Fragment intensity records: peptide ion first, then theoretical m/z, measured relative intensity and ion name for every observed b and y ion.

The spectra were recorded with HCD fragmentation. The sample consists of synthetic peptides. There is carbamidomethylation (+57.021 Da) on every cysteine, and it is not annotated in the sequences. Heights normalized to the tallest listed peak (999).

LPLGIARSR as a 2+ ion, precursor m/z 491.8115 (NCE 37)
175.119, 69 y1
211.144, 159 b2
245.148, 3 y4^2
262.151, 24 y2
301.690, 6 y5^2
324.228, 8 b3
330.201, 35 y6^2
381.250, 42 b4
386.743, 68 y7^2
404.756, 3 b8^2
418.252, 13 y3
435.269, 999 y8^2
489.289, 42 y4
494.334, 7 b5
565.371, 4 b6
602.373, 19 y5
659.395, 144 y6
721.472, 11 b7
772.479, 115 y7
808.504, 15 b8
869.532, 41 y8

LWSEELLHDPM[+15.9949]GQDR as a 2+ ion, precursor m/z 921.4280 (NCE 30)
175.119, 202 y1
290.146, 84 y2
300.171, 150 b2
475.226, 49 y4
486.204, 49 y8^2
516.245, 26 b4
599.288, 37 y10^2
645.288, 138 b5
719.314, 999 y6
728.330, 49 y12^2
758.372, 181 b6
771.846, 217 y13^2
834.341, 311 y7
864.886, 97 y14^2
871.456, 47 b7
971.400, 523 y8
1008.515, 158 b8
1084.484, 252 y9
1123.542, 417 b9
1197.568, 51 y10
1542.685, 32 y13

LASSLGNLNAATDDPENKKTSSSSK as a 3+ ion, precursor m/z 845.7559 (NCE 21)
147.113, 6 y1
185.128, 229 b2
272.160, 86 b3
359.193, 83 b4
472.277, 191 b5
483.764, 6 y9^2
529.298, 23 b6
596.289, 11 y6
596.812, 216 y11^2
643.341, 24 b7
654.326, 62 y12^2
711.839, 22 y13^2
756.425, 31 b8
762.363, 35 y14^2
797.881, 50 y15^2
833.400, 73 y16^2
870.468, 11 b9
890.421, 239 y17^2
946.963, 102 y18^2
1003.985, 166 y19^2
1032.496, 999 y20^2
1089.038, 181 y21^2
1132.554, 136 y22^2
1176.070, 350 y23^2
1192.617, 27 y11
1211.588, 42 y24^2
1228.617, 18 b13
1307.644, 7 y12
1343.644, 34 b14

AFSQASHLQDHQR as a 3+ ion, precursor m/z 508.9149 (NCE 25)
175.119, 14 y1
219.113, 149 b2
220.622, 4 y3^2
303.178, 8 y2
306.145, 21 b3
398.707, 8 y6^2
440.236, 31 y3
467.236, 26 y7^2
505.241, 6 b5
510.752, 60 y8^2
546.271, 143 y9^2
555.263, 15 y4
610.300, 91 y10^2
653.816, 999 y11^2
683.322, 20 y5
727.350, 64 y12^2
796.406, 18 y6
933.465, 7 y7
1020.497, 6 y8
1091.534, 5 y9

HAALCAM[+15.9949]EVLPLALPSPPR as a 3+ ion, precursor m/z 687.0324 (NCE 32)
175.119, 115 y1
209.103, 28 b2
277.158, 120 y5^2
312.650, 47 b6^2
369.219, 46 y7^2
369.224, 46 y3
386.167, 139 b7^2
393.224, 44 b4
450.689, 241 b8^2
456.257, 59 y4
474.287, 52 y9^2
500.223, 101 b9^2
553.309, 780 y5
556.765, 45 b10^2
605.291, 77 b11^2
624.292, 178 b6
666.393, 153 y6
718.403, 34 y13^2
737.430, 217 y7
771.328, 107 b7
850.515, 69 y8
900.370, 403 b8
947.567, 999 y9
999.439, 291 b9
1060.651, 102 y10
1112.523, 323 b10

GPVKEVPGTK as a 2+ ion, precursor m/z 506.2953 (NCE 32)
147.113, 240 y1
155.081, 738 b2
248.160, 120 y2
254.150, 209 b3
305.182, 84 y3
354.208, 10 b7^2
379.724, 111 y7^2
382.245, 72 b4
382.719, 6 b8^2
402.235, 999 y4
429.258, 45 y8^2
433.243, 16 b9^2
477.785, 187 y9^2
501.303, 233 y5
511.287, 128 b5
610.356, 303 b6
630.346, 433 y6
707.409, 17 b7
758.441, 682 y7
764.430, 111 b8
857.509, 272 y8
865.478, 107 b9

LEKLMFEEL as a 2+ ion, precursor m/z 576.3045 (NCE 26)
132.102, 488 y1
243.134, 999 b2
261.145, 206 y2
371.229, 77 b3
381.715, 15 b6^2
390.187, 76 y3
446.236, 129 b7^2
484.313, 176 b4
510.757, 254 b8^2
519.762, 8 y8^2
615.353, 313 b5
668.296, 50 y5
762.422, 243 b6
781.380, 34 y6
891.464, 555 b7
909.475, 515 y7
1020.507, 514 b8
1038.518, 209 y8

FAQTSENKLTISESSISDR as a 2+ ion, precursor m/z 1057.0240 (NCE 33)
175.119, 669 y1
219.113, 95 b2
347.171, 106 b3
377.178, 123 y3
664.326, 402 y6
793.369, 116 y7
880.401, 798 y8
883.942, 267 y16^2
993.485, 724 y9
1094.532, 999 y10
1207.616, 716 y11
1335.711, 163 y12
1449.754, 160 y13

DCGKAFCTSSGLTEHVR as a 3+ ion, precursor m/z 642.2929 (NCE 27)
175.119, 359 y1
206.127, 89 y3^2
276.065, 277 b2
406.225, 129 y7^2
411.246, 209 y3
449.741, 345 y8^2
470.686, 98 b8^2
493.257, 209 y9^2
514.202, 230 b9^2
532.218, 175 b5
540.289, 198 y4
623.796, 217 y11^2
641.337, 999 y5
679.287, 193 b6
697.330, 157 y12^2
732.849, 100 y13^2
754.421, 182 y6
811.442, 513 y7
825.407, 521 y15^2
898.474, 470 y8
985.506, 415 y9
1086.554, 141 y10
1171.451, 156 b11

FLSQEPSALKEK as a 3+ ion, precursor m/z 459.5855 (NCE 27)
147.113, 37 y1
259.171, 8 y4^2
261.160, 271 b2
276.155, 36 y2
294.689, 19 y5^2
348.192, 28 b3
386.732, 168 y7^2
404.250, 78 y3
451.253, 31 y8^2
476.250, 23 b4
515.282, 45 y9^2
517.334, 68 y4
558.798, 999 y10^2
588.372, 86 y5
605.293, 45 b5
615.340, 231 y11^2
675.404, 107 y6
772.456, 812 y7
901.499, 286 y8
1116.589, 9 y10

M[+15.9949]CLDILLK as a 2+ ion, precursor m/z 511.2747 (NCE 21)
147.113, 523 y1
260.197, 384 y2
308.073, 595 b2
373.281, 275 y3
421.157, 260 b3
437.757, 16 y7^2
486.365, 286 y4
536.184, 270 b4
601.392, 763 y5
649.268, 148 b5
714.476, 999 y6
762.352, 230 b6
874.507, 244 y7
875.437, 197 b7

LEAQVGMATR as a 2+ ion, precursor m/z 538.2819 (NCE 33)
175.119, 83 y1
243.134, 716 b2
268.136, 8 y5^2
276.167, 44 y2
314.171, 132 b3
347.204, 112 y3
381.700, 10 y7^2
417.219, 18 y8^2
442.230, 99 b4
478.244, 82 y4
535.266, 999 y5
541.298, 32 b5
634.334, 692 y6
762.393, 335 y7
833.430, 949 y8
962.472, 160 y9

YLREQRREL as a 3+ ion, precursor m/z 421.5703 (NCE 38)
132.102, 201 y1
217.132, 29 b3^2
277.155, 225 b2
351.206, 999 y5^2
415.728, 283 y6^2
417.246, 306 y3
423.733, 162 b6^2
433.256, 843 b3
493.778, 252 y7^2
501.783, 138 b7^2
550.320, 41 y8^2
562.298, 661 b4
566.305, 56 b8^2
690.357, 85 b5
830.448, 41 y6
846.458, 48 b6

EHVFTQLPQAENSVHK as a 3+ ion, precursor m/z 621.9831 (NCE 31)
147.113, 125 y1
267.109, 200 b2
284.172, 148 y2
366.177, 244 b3
371.680, 49 b6^2
392.701, 26 y7^2
428.222, 25 b7^2
470.272, 26 y4
505.257, 999 y9^2
513.246, 81 b4
561.799, 27 y10^2
584.315, 104 y5
614.293, 111 b5
713.358, 149 y6
742.352, 559 b6
749.886, 21 y13^2
784.395, 468 y7
799.420, 17 y14^2
855.436, 395 b7
912.453, 144 y8
1009.506, 861 y9
1122.590, 15 y10